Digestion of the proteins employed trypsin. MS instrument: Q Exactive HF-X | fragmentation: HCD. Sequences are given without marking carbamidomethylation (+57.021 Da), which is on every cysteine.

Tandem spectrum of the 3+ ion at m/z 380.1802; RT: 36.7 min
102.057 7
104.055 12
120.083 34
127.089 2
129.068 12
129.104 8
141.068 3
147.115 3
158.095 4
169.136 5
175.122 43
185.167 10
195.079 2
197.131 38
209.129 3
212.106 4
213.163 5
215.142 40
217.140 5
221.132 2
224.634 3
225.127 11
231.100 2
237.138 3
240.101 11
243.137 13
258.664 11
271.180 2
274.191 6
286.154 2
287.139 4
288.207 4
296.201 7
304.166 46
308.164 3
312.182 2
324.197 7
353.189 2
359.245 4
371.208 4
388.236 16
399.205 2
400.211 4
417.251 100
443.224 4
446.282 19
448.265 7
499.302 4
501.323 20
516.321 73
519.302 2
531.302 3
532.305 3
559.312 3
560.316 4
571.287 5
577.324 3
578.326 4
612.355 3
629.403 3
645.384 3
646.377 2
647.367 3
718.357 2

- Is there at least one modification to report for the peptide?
  The answer is no.

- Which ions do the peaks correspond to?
  y1 = 175.122; y2 = 312.182; y3 = 443.224; y4 = 571.287; y5 = 718.357; y1-NH3 = 158.095; imm(M) = 104.055; imm(F) = 120.083

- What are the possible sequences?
    FGDTFQMHR (99%)

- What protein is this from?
  Cof-type HAD-IIB family hydrolase (BTBSAS_170012, A0A1D2KM66, Brochothrix thermosphacta), residues 180 to 188.

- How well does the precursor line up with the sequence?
  From the calculated m/z, 380.1748, an error of +14.2 ppm follows.

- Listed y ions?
  y1, y2, y3, y4 and y5.

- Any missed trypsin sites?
  Missed sites: 0.